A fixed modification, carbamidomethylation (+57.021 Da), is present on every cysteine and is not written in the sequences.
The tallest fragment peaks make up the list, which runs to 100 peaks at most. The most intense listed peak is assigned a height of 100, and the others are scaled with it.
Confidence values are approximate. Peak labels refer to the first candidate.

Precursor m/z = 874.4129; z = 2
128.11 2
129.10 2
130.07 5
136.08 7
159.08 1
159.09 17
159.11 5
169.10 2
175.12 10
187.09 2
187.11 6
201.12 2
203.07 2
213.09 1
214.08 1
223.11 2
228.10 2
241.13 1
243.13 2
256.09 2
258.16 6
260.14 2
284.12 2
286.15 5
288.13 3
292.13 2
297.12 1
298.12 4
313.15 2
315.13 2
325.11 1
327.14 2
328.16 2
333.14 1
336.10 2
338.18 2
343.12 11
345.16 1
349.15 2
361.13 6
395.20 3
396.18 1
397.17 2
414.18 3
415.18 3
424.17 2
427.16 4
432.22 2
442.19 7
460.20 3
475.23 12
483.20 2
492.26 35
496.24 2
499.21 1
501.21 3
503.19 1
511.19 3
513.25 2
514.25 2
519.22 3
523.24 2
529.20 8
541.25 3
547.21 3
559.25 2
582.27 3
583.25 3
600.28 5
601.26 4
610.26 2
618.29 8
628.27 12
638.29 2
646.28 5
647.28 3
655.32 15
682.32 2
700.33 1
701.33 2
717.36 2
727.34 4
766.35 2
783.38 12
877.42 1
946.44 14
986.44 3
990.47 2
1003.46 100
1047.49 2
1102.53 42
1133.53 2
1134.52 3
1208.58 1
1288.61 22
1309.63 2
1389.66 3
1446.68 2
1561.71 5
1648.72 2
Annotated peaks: {"y1 +R": 175.12, "y2 +Y": 338.18, "y3 +G": 395.20, "y4 +P": 492.26, "y5 +Y": 655.32, "y6 +Q": 783.38, "y7 +Y": 946.44, "y8 +G": 1003.46, "y9 +V": 1102.53, "y10 +W": 1288.61, "y11 +T": 1389.66, "y12 +G": 1446.68, "y13 +S[Formyl]": 1561.71, "y14 +S": 1648.72, "b2 +VS": 187.11, "b5 +S[Formyl]GT": 460.20, "b6 +W": 646.28, "y4-NH3": 475.23, "y5-NH3": 638.29, "y6-NH3": 766.35, "y8-NH3": 986.44, "b2-H2O": 169.10, "b3-H2O": 284.12, "b5-H2O": 442.19, "b6-H2O": 628.27, "b7-H2O": 727.34, "a2": 159.11, "a6": 618.29, "internal GT": 159.08, "internal SS[Formyl]": 203.07, "internal WV-CO": 258.16, "internal TW-CO": 260.14, "internal WV": 286.15, "internal TW": 288.13, "internal YQ": 292.13, "internal GTW": 345.16, "internal GYQ": 349.15, "internal SS[Formyl]GT": 361.13, "imm(Y)": 136.08, "imm(W)": 159.09}
Possible identities:
1. VSS[Formyl]GTWVGYQYPGYR, fairly high, 90%
Error: +6.3 ppm
Share of listed intensity explained: 73%
Protein: Beta-crystallin B1 (CRYBB1, P53674)
Order not fixed by the main ion series: none

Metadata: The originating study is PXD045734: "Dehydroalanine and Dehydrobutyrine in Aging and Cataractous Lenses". Organism: Homo sapiens. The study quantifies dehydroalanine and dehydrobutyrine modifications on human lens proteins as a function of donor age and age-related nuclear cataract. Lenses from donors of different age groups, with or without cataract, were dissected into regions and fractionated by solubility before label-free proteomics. Sample conditions: material: lens fiber cells; extract: urea-insoluble fraction; lens region: outer nucleus. Enzymatic digestion was performed using trypsin. Instrument: Q Exactive (fragmentation by HCD).